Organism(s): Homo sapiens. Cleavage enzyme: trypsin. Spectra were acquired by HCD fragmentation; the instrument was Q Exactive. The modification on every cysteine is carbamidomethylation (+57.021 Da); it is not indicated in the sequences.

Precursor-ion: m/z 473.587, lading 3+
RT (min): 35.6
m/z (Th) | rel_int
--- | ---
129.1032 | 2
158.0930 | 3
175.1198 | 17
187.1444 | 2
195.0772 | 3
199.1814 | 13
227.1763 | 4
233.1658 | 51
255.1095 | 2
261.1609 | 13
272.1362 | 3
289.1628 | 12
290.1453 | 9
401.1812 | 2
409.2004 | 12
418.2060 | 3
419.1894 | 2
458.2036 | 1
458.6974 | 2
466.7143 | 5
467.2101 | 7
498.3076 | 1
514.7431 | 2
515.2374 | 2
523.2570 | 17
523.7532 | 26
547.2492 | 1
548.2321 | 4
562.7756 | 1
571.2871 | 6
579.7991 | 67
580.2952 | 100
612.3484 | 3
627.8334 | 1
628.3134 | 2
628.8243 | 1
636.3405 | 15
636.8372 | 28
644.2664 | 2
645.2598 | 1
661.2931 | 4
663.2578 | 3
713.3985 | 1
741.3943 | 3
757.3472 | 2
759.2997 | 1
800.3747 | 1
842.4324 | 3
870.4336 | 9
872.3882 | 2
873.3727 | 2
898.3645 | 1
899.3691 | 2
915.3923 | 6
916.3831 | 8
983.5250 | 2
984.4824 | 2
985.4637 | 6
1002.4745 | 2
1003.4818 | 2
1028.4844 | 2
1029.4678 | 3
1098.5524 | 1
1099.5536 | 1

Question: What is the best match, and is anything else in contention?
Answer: FLLIN[Deamidated]RNEENR [very strong]

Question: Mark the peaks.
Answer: y1-NH3 (158.09), y1 (175.12), int(LL-CO) (199.18), int(LL) (227.18), a2 (233.17), b2 (261.16), y2-NH3 (272.14), y2 (289.16), y3-NH3 (401.18), y6^2+ (409.20), y3 (418.21), y7-NH3^2+ (458.20), y7^2+ (466.71), int(LIN[Deamidated]R) (498.31), y8-NH3^2+ (514.74), y8^2+ (523.26), y4 (547.25), y9-NH3^2+ (571.29), y9^2+ (579.80), y10-NH3^2+ (627.83), y10^2+ (636.34), y5-NH3 (644.27), y5 (661.29), y6-NH3 (800.37), y7-NH3 (915.39), y8-NH3 (1028.48)

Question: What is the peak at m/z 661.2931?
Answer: That peak, m/z 661.2931, is y5: the last 5 residues (NEENR), charge 1+.